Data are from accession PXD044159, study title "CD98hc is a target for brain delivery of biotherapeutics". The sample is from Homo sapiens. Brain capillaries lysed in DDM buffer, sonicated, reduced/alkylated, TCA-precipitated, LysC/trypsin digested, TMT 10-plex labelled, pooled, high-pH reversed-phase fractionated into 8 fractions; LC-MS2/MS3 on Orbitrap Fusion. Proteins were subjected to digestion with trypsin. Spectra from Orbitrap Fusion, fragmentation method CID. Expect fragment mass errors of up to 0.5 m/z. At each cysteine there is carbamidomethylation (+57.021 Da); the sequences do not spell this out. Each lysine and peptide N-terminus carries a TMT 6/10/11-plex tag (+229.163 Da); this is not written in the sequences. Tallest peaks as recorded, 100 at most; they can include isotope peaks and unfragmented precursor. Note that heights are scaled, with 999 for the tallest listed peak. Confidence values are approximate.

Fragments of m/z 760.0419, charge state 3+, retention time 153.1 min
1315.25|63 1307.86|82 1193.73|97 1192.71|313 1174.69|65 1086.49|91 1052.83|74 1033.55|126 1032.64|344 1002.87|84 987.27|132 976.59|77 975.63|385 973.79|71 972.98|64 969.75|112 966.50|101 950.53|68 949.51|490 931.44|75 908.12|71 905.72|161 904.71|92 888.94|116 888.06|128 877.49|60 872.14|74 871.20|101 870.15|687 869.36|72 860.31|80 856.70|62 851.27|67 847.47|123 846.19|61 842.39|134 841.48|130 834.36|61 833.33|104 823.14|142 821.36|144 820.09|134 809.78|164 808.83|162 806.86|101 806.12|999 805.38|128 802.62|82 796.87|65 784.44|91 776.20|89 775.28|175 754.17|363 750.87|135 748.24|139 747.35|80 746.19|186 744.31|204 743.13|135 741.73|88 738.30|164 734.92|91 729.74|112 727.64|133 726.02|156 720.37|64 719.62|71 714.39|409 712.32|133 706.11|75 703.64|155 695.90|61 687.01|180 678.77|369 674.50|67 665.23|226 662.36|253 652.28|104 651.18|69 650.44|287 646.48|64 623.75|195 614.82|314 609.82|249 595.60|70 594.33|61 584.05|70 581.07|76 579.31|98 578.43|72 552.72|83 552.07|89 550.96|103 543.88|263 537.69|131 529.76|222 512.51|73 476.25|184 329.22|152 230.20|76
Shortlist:
1. VPTFCDHCGSLLWGIMR (confidence 0.99)
Chemical formula: C98[13C]4H157N26[15N]O26S3
Theoretical neutral mass: 2277.1060 Da
Precursor mass error: -0.9 ppm
Backbone bonds with an ion: 11 of 16
Source protein: Protein kinase C eta type (PRKCH, P24723)
Residues: 255-271
Residues whose order the peaks leave open: P2-F4, C5-D6, G14-I15
Annotated peaks: y_4+ at 476.25, y_5+ at 662.36, y_9+ at 1032.64, y_10+ at 1192.71, y_11++ at 665.23, b_1+ at 329.22, b_4+ at 674.50, b_6+ at 949.51, b_7+ at 1086.49, b_7++ at 543.88, b_8++ at 623.75, b_9++ at 652.28, b_10++ at 695.90, b_15++ at 987.27, b_16++ at 1052.83, y_10-H2O+ at 1174.69, b_6-H2O+ at 931.44, b_8-H2O++ at 614.82, b_10-H2O++ at 687.01, a_4+ at 646.48, y_8+ or y_16++ at 975.63, precursor-H2O+++ at 754.17, b_6+ M+1 at 950.53, y_9+ M+1 at 1033.55, y_10+ M+1 at 1193.73